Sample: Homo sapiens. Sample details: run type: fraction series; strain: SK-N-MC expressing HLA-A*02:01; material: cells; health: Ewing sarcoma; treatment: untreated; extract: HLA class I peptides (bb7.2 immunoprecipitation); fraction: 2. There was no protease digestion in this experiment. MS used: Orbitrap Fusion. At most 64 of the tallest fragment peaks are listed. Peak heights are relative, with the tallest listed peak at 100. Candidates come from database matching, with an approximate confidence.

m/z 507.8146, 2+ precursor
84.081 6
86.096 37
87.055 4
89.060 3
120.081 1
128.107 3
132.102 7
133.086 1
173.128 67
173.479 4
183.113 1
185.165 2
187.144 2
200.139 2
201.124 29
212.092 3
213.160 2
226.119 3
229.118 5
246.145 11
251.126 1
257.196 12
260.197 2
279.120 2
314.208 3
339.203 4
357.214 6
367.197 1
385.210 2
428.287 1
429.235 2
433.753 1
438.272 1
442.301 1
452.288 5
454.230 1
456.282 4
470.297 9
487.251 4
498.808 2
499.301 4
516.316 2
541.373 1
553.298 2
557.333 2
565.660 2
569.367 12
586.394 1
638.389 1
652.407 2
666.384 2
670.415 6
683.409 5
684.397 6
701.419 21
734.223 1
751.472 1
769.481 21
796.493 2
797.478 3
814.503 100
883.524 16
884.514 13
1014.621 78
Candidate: SIIDKLVNI, probability 0.99
Modified residues: none
Formula: C46H83N11O14
Precursor mass error: +2.5 ppm
Source protein: Kit ligand (KITLG, P21583)
Observed mass: 1013.615 Da
Annotation:
84.08 → immonium K-17
86.10 → immonium L/I
87.06 → immonium N
132.10 → y(1)
173.13 → a(2)
183.11 → b(2)-18
185.17 → internal-LV-28
201.12 → b(2)
213.16 → internal-LV
229.12 → y(2)-17
246.15 → y(2)
314.21 → b(3)
357.21 → internal-IDK
429.24 → b(4)
433.75 → b(8)-17(2+)
456.28 → internal-DKLV
470.30 → internal-IIDK
498.81 → precursor-18(2+)
499.30 → precursor-17(2+)
557.33 → b(5)
569.37 → y(5)-17
586.39 → y(5)
652.41 → b(6)-18
670.42 → b(6)
683.41 → y(6)-18
684.40 → y(6)-17
701.42 → y(6)
751.47 → b(7)-18
769.48 → b(7)
796.49 → y(7)-18
797.48 → y(7)-17
814.50 → y(7)
883.52 → b(8)
1014.62 → precursor